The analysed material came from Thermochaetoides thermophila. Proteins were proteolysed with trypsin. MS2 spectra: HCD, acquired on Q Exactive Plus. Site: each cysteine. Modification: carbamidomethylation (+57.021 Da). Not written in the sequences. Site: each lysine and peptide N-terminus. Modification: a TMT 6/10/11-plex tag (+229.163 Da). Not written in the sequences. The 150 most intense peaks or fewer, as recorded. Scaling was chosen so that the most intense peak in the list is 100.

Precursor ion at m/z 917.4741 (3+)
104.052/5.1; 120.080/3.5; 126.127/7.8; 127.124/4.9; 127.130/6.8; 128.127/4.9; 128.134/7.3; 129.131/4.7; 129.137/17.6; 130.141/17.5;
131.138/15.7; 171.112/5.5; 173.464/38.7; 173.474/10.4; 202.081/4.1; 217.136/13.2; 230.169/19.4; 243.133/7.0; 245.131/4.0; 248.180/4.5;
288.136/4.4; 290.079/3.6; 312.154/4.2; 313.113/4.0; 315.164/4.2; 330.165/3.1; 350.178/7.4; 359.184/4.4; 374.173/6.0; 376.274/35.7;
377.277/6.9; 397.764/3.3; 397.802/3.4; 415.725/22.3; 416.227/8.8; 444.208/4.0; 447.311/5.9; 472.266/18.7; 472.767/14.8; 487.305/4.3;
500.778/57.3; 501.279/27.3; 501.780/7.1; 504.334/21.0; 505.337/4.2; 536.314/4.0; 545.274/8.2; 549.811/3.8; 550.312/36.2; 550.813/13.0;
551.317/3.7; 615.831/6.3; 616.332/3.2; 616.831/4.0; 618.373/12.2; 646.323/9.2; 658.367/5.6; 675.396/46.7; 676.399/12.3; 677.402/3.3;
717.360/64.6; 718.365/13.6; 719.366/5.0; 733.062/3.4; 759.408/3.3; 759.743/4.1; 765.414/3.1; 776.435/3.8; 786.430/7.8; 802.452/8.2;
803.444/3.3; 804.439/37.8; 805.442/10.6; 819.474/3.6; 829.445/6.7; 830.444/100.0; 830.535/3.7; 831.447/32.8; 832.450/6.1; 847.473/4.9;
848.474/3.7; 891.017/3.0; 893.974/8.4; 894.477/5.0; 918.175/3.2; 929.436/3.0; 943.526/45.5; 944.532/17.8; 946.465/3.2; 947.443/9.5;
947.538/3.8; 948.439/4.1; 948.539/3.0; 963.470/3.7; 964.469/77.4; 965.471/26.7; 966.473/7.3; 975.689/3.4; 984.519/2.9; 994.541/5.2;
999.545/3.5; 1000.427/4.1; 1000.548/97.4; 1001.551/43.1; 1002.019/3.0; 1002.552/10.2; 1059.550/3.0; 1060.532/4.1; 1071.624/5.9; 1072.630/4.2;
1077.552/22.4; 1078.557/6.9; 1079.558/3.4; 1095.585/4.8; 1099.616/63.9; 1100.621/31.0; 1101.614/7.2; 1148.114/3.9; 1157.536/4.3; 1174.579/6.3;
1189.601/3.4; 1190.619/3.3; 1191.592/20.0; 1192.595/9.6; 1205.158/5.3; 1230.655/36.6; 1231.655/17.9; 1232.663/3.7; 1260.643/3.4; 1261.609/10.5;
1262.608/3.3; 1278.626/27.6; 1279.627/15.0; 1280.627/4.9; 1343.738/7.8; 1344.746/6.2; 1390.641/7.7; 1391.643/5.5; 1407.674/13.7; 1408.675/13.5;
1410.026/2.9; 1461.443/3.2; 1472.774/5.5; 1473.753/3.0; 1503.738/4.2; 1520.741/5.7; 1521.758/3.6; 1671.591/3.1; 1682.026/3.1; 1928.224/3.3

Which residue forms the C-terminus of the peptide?
The residue is lysine (K).

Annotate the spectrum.
immonium M	104.052
tag reporter	126.127
tag reporter	127.124
tag reporter	127.130
tag reporter	128.127
tag reporter	128.134
tag reporter	129.131
tag reporter	129.137
tag reporter	130.141
tag reporter	131.138
internal IG	171.112
internal SN	202.081
internal MI-CO	217.136
tag ion	230.169
internal IE	243.133
internal MI	245.131
internal GVM	288.136
internal CE	290.079
internal IES-H2O	312.154
internal SNL	315.164
internal IES	330.165
internal MIE	374.173
y1	376.274
y1 M+1	377.277
internal IESN	444.208
y2-NH3	487.305
y2	504.334
y2 M+1	505.337
b3	545.274
y3	618.373
b4	646.323
y4-NH3	658.367
y4	675.396
y4 M+1	676.399
y4 M+2	677.402
b5	717.360
b5 M+1	718.365
b5 M+2	719.366
y5-H2O	786.430
a6	802.452
y5	804.439
y5 M+1	805.442
b6	830.444
b6 M+1	831.447
b6 M+2	832.450
b7	943.526
b7 M+1	944.532
y6-H2O	946.465
y6-NH3	947.443
y6-NH3 M+1	948.439
y6	964.469
y6 M+1	965.471
y6 M+2	966.473
b8	1000.548
b8 M+1	1001.551
b8 M+2	1002.552
y7-H2O	1059.550
y7-NH3	1060.532
a9	1071.624
a9 M+1	1072.630
y7	1077.552
y7 M+1	1078.557
y7 M+2	1079.558
b9	1099.616
b9 M+1	1100.621
y8-NH3	1174.579
y8	1191.592
y8 M+1	1192.595
b10	1230.655
b10 M+1	1231.655
b10 M+2	1232.663
y9-NH3	1261.609
y9-NH3 M+1	1262.608
y9	1278.626
y9 M+1	1279.627
y9 M+2	1280.627
b11	1343.738
b11 M+1	1344.746
y10-NH3	1390.641
y10-NH3 M+1	1391.643
y10	1407.674
y10 M+1	1408.675
b12	1472.774
y11-NH3	1503.738
y11	1520.741

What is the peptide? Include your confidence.
- EGETAIIGVMIESNLCEGNQK [almost certain, 98%]
Further peaks fit a co-eluting peptide: SATSVTAFTPGIQAASTWDVELIR, charge 3, m/z 917.49; its peaks: b6 776.435, b7 847.473, b8 994.541, b9 1095.585